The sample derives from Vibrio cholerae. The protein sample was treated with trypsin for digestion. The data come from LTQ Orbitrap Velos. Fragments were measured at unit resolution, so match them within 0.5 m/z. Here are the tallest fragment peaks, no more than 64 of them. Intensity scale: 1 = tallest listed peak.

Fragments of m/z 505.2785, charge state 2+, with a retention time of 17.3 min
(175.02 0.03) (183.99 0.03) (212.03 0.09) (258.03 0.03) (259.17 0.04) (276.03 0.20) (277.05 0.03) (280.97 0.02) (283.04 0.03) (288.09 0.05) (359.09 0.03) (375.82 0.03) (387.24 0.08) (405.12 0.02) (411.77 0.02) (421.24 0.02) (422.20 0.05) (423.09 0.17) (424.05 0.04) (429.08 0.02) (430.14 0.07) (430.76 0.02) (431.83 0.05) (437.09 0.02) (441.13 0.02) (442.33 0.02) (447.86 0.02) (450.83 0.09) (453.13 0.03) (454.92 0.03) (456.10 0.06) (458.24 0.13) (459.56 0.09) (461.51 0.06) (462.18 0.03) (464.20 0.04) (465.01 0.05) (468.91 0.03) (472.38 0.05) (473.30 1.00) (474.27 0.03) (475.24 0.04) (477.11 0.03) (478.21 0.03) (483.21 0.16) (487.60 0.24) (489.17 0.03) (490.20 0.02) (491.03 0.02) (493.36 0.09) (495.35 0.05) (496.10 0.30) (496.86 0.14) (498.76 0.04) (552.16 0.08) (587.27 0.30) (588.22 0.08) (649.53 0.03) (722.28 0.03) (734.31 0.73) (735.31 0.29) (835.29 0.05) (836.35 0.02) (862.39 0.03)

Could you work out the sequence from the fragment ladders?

Precursor record: m/z 505.2785 | charge 2+ | neutral mass 1008.542 Da.

For the y series, read from the C-terminus and start from water plus a proton (19.018):
y1 175.02: +156.00 = R
y2 288.09: +113.07 = L/I
y3 387.24: +99.15 = V
y4 458.24: +71.00 = A
y5 587.27: +129.03 = E
y6 734.31: +147.04 = F
y7 862.39: +128.08 = K/Q
Gap from the last y ion to MH+: 147.16 = a mass that would fit F, or M(+15.99)

b ladder, read from the N-terminal end, beginning with a proton (1.007):
b2 276.03: +275.02 = possibly C(+57.02) + D, or F + K/Q, or K/Q + M(+15.99) (order not shown)
b3 423.09: +147.06 = F
b4 552.16: +129.07 = E
b6 722.28: +170.12 = possibly A + V, or G + L/I (order not shown)
b7 835.29: +113.01 = L/I
Difference between MH+ less water and the last b ion: 156.25 = R

Putting the steps together: (147.16 Da)(K/Q)FEAVLR. This is not a full sequence. Leu and Ile weigh the same, so both are written L.

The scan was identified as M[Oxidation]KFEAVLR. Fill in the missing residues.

The gap of 147.16 is M[Oxidation], calculated 147.035.
The peptide's calculated mass is 1008.543 Da.

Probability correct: 0.99
What each peak is: y1 = 175.02, b2-H2O = 258.03, b2 = 276.03, y2 = 288.09, y3 = 387.24, b3-H2O = 405.12, b3 = 423.09, b3 iso1 = 424.05, y4 = 458.24, p-H2O++ = 496.10, b4 = 552.16, y5 = 587.27, y5 iso1 = 588.22, b6 = 722.28, y6 = 734.31, y6 iso1 = 735.31, b7 = 835.29, b7 iso1 = 836.35, y7 = 862.39